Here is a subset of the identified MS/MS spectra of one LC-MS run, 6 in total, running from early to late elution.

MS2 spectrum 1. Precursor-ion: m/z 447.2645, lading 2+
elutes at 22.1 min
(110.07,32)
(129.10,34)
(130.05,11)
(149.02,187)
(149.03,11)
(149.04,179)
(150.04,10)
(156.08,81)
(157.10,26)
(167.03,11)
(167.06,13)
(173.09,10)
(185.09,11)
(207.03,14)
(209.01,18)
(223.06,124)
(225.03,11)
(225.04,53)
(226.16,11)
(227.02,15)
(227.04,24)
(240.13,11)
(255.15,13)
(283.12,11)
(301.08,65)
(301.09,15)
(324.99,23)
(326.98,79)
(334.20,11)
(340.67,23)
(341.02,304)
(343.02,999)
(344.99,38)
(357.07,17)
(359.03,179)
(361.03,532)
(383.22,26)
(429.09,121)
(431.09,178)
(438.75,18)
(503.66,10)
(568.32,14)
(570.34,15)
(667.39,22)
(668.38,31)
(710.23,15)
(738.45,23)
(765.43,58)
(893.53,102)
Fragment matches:
156.08	y1+ +H
255.15	y2+ +V
668.38	y7+
765.43	y8+ +P
383.22	y8++
226.16	b2+ +KP
738.45	b8+
438.75	p-NH3++
893.53	p+
110.07	imm(H)
Proposed peptide: KPAASLAVH
Chance of being right: 90%

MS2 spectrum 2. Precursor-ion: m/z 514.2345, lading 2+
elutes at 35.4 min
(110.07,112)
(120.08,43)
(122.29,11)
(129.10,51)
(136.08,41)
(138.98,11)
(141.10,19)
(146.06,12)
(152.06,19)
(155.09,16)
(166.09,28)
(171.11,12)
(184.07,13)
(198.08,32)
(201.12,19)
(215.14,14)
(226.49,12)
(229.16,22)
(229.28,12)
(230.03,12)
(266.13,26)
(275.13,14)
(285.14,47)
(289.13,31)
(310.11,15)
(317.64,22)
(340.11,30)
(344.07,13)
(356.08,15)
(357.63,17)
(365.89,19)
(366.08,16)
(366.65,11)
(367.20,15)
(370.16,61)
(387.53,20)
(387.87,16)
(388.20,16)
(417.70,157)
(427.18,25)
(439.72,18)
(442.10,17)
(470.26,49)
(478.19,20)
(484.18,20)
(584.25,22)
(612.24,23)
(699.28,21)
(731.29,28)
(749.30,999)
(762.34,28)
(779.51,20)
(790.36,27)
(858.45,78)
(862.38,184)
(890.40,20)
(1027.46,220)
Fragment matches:
166.09	y1+ +F
762.34	y7+
890.40	y8+ +Q
266.13	b2+ +HQ
289.13	b5++ +SSH
317.64	b6++ +G
749.30	b7+ +D
862.38	b8+ +I
731.29	b7-H2O+
1027.46	p+
310.11	HGD internal
110.07	imm(H)
120.08	imm(F)
Proposed peptide: HQSSHGDIF
Chance of being right: 99%

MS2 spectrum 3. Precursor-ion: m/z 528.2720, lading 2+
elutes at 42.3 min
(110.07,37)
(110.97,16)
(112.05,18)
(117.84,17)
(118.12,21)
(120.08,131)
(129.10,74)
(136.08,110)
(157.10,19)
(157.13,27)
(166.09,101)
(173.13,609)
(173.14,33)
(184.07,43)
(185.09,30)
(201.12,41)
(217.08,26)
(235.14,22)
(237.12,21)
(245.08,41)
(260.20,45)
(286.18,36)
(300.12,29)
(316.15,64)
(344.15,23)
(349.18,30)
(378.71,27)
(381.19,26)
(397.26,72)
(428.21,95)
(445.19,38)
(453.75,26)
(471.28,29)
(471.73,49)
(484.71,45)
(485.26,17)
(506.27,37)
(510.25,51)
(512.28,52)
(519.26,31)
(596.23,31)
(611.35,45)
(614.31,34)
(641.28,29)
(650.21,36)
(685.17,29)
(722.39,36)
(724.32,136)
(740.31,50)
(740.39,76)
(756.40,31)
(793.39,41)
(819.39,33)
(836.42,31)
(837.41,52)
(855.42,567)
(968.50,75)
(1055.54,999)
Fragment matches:
260.20	y2+ +KI
397.26	y3+ +H
512.28	y4+ +D
611.35	y5+ +V
740.39	y6+ +E
855.42	y7+ +D
428.21	y7++
968.50	y8+ +L
201.12	b2+ +SL
316.15	b3+ +D
445.19	b4+ +E
722.39	y6-H2O+
837.41	y7-H2O+
641.28	b6-H2O+
173.13	a2+
1055.54	p+
217.08	DE-CO internal
245.08	DE internal
381.19	DHK internal
110.07	imm(H)
Proposed peptide: SLDEVDHKI
Chance of being right: 99%

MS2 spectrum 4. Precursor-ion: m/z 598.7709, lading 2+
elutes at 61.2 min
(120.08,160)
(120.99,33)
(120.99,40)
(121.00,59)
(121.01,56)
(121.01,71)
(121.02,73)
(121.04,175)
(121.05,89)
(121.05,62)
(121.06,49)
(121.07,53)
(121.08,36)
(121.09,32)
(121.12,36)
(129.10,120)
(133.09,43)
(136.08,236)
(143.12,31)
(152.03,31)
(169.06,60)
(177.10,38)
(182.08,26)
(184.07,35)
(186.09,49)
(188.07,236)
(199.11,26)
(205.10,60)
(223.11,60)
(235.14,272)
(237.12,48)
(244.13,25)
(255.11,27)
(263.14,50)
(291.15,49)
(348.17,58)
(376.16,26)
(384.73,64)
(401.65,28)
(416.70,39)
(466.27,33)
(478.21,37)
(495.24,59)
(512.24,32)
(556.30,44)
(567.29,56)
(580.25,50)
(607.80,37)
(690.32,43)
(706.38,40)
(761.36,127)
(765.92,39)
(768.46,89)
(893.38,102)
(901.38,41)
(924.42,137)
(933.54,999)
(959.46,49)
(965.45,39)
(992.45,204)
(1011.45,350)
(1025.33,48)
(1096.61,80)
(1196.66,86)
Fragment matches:
205.10	y1+ +W
690.32	y5+
761.36	y6+ +A
924.42	y7+ +Y
1011.45	y8+ +S
186.09	b2+ +GQ
893.38	b8+
992.45	b9+ +V
169.06	b2-NH3+
255.11	b3-H2O+
136.08	imm(Y)
Proposed peptide: GQSYADRDVW
Chance of being right: 99%

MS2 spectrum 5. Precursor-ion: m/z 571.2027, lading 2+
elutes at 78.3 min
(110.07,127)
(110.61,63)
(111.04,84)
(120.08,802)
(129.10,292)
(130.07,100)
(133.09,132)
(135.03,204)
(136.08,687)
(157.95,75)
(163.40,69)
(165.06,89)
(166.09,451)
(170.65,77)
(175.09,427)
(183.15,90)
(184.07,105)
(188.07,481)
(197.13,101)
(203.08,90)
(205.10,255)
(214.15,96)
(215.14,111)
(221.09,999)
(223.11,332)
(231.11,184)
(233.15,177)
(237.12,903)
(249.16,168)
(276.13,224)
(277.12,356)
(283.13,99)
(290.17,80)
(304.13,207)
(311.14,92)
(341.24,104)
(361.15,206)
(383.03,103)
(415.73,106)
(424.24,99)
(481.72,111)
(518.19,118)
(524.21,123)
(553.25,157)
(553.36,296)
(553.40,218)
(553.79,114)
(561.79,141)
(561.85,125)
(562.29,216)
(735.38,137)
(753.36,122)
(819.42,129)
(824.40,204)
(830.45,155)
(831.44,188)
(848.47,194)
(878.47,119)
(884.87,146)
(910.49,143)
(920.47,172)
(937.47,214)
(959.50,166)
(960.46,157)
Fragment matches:
166.09	y1+ +F
223.11	y2+ +G
221.09	b2+ +GY
205.10	y2-H2O+
203.08	b2-H2O+
304.13	b3-H2O+
120.08	imm(F)
136.08	imm(Y)
Proposed peptide: GYTCDCFEGF
Chance of being right: 90%

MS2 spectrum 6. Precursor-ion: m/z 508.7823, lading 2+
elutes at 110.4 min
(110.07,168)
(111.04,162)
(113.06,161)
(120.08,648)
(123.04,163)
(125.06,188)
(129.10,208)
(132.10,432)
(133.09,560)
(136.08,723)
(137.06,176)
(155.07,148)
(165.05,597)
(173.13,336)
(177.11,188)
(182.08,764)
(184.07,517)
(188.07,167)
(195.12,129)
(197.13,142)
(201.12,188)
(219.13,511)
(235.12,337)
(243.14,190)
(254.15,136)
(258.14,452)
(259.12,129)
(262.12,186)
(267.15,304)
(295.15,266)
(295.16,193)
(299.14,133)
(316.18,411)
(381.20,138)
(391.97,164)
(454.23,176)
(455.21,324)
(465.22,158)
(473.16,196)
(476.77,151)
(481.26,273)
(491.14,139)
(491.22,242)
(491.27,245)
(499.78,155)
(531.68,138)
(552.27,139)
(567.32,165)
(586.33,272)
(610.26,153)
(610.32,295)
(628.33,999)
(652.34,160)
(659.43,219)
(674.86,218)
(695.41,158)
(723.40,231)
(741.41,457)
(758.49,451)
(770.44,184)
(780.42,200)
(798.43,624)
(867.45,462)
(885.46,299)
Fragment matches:
132.10	y1+ +L
219.13	y2+ +S
235.12	b2+ +HP
481.26	b4+ +VF
628.33	b5+ +F
741.41	b6+ +I
798.43	b7+ +G
885.46	b8+ +S
201.12	y2-H2O+
258.14	y3-H2O+
316.18	b3-H2O+
610.32	b5-H2O+
723.40	b6-H2O+
780.42	b7-H2O+
867.45	b8-H2O+
770.44	a7+
499.78	p-H2O++
110.07	imm(H)
120.08	imm(F)
Proposed peptide: HPVFFIGSL
Chance of being right: 99%

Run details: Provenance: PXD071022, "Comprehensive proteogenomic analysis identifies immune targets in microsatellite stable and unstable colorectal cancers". Source species: Homo sapiens. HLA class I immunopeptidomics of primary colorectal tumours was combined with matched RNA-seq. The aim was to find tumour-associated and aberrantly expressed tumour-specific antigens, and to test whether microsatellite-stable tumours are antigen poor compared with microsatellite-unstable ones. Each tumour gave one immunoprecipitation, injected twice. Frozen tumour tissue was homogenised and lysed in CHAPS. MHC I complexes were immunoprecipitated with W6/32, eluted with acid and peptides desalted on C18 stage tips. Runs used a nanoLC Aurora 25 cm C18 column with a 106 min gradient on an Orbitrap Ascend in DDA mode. The sample: material: primary tumor tissue (colon); clinical group: mucinous adenocarcinoma; extract: HLA class I peptides (W6/32 immunoprecipitation). The experiment did not involve protease digestion of the sample. Acquisition was done on Orbitrap Ascend.